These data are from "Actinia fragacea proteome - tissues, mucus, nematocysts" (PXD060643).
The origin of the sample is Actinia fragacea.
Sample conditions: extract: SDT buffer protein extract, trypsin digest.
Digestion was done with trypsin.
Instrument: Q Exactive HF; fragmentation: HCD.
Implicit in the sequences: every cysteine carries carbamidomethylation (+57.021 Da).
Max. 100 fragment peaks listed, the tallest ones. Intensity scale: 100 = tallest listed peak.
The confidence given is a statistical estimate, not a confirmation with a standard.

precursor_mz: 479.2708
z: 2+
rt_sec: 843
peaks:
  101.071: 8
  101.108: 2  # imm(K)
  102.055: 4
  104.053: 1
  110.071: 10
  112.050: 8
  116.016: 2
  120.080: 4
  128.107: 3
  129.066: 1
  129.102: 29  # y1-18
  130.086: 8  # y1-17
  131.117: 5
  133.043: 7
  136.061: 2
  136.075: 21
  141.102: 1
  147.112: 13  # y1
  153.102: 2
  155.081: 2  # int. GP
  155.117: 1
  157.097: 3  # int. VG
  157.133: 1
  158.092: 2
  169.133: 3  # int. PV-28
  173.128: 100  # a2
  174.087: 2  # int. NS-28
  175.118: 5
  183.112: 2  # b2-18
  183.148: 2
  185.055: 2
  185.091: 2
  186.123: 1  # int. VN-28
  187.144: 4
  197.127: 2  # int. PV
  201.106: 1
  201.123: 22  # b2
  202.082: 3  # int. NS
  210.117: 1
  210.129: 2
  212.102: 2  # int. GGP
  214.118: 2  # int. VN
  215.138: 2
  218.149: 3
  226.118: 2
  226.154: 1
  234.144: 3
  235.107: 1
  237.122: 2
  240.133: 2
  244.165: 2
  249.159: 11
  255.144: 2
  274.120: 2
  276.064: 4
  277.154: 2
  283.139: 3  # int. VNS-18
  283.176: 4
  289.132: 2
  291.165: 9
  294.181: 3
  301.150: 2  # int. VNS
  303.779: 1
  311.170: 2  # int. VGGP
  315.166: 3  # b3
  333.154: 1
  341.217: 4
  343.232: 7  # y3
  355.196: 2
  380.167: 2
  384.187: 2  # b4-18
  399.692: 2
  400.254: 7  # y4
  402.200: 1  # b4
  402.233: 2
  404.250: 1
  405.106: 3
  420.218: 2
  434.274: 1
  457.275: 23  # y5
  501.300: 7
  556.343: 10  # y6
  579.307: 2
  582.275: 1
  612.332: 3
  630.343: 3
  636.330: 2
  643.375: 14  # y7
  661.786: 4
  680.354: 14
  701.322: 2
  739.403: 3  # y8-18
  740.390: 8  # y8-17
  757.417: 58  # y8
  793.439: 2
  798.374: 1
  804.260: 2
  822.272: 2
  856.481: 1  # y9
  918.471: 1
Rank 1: TVNSVGGPVK
How sure: secure
Modifications: none | Theoretical neutral mass: 956.5291 Da | Precursor mass error: -2.1 ppm | Bond coverage: 8 of 9 | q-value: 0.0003 | From protein: Band 4.1-like protein 1 (LOC116288924, A0A6P8HGD4) | Location: 728-737 | Measured neutral mass: 956.527 Da | Specificity: one end was not made by the enzyme | Residues the ladder does not order: P8-V9